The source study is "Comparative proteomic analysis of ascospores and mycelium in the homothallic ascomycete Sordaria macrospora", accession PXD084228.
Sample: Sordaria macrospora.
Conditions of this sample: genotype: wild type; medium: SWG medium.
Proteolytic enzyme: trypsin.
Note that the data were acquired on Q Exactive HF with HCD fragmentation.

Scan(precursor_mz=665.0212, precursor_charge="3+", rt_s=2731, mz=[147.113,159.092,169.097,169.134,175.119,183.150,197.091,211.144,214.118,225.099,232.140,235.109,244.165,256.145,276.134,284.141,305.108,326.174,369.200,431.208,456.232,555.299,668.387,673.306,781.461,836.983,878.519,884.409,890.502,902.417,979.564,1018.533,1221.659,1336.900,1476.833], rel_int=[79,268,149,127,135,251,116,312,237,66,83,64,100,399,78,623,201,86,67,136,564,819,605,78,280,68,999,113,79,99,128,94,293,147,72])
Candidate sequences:
1. VNPWFQGGQTPLIVSHGR (0.99)
Elemental formula: C91H137N27O24
Explained intensity: 82%
Organism: Sordaria macrospora
Residues whose order the peaks leave open: V1-N2, P3-Q6, G7-Q9
Annotation:
m/z 159.092: imm. W
m/z 175.119: y1
m/z 183.150: int PL-CO
m/z 197.091: b2-NH3
m/z 211.144: int PL
m/z 214.118: b2
m/z 225.099: int SH
m/z 232.140: y2
m/z 256.145: int PW-CO
m/z 276.134: int FQ
m/z 284.141: int PW
m/z 369.200: y3
m/z 431.208: int PWF
m/z 456.232: y4
m/z 555.299: y5
m/z 668.387: y6
m/z 673.306: int PWFQGG
m/z 781.461: y7
m/z 878.519: y8
m/z 979.564: y9
m/z 1221.659: y12